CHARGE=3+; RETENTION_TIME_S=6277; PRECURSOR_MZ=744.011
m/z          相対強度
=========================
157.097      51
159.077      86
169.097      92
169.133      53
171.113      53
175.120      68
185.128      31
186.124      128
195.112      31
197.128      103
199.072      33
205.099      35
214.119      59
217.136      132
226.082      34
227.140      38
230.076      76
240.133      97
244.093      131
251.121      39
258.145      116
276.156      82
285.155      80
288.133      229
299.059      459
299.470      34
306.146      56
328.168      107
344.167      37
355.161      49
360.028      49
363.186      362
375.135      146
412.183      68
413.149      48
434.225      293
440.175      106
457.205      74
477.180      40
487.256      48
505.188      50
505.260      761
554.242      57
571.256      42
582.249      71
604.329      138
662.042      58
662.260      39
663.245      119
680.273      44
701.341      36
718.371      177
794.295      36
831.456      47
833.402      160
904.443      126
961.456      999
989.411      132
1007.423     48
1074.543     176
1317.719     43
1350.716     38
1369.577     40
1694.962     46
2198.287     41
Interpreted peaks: 961.456 y10, 505.260 y5, 363.186 y3, 434.225 y4, 288.133 b3-H2O, 718.371 y7, 1074.543 y11, 833.402 y8, 375.135 internal MNE, 604.329 y6, 244.093 internal NE, 186.124 internal NV-CO, 904.443 y9, 663.245 b6-NH3, 258.145 y2-H2O, 159.077 b2, 276.156 y2, 285.155 internal NVA, 230.076 internal DN, 214.119 internal NV, 306.146 b3, 171.113 internal IG, 487.256 y5-H2O, 1007.423 b9-H2O, 680.273 b6, 662.260 b6-H2O, 701.341 y7-NH3, 226.082 internal NE-H2O
Plausible peptides:
#1 GTFMNEMLTMIGADNVAASEK 0.99
PTMs: none; Molecular formula: C93H152N24O33S3; Calculated monoisotopic mass: 2229.0116 Da; Backbone bonds with an ion: 13 of 20; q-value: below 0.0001; Order not shown by the fragments: G1-T2, M4-E6, M7-M10, E20-K21

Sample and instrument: The analysed material came from Priestia megaterium NBRC 15308 = ATCC 14581. Recorded for this sample: strain: NBRC 15308 (ATCC 14581). The peptides come from proteins digested with trypsin. Measured on Q Exactive.